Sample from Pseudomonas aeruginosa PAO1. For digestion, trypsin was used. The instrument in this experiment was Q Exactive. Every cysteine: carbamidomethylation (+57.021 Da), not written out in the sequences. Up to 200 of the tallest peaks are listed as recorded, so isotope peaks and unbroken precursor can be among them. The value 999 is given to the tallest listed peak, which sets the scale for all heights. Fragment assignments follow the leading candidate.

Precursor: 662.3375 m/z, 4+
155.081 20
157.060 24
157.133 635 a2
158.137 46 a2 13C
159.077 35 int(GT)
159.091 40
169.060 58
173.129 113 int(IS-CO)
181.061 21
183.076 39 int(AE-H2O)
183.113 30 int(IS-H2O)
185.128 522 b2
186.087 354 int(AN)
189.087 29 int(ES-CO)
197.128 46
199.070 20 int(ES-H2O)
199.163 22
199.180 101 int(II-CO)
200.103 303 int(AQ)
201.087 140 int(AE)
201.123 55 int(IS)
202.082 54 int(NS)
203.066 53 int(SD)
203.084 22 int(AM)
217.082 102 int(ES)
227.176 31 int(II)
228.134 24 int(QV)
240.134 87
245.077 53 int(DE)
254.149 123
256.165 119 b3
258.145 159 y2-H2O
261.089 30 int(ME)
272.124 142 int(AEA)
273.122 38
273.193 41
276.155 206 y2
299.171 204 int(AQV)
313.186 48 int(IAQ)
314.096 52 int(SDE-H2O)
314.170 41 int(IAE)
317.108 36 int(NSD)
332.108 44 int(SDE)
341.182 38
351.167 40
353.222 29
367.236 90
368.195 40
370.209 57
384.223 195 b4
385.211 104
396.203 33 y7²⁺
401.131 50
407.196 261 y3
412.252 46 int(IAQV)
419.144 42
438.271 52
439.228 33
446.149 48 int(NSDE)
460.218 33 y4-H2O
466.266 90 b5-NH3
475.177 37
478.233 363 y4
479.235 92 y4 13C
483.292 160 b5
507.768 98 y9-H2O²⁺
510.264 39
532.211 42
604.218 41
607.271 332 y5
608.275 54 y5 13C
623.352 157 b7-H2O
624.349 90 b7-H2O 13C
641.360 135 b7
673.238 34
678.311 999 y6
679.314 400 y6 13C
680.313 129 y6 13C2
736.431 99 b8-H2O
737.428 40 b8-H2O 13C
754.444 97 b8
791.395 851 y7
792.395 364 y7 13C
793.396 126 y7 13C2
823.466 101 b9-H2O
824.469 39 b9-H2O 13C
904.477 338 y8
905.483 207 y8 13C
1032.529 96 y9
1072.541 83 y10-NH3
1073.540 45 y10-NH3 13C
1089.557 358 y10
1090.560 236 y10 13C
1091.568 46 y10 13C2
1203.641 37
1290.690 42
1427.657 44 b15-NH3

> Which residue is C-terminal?
Lysine, i.e. K.

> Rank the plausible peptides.
- AIAQVGTISANSDESIGQIIAEAMEK	0.99

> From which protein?
Chaperonin GroEL (groEL, P30718), residues 143 to 168.

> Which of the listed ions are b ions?
b2, b3, b4, b5, b7 and b8.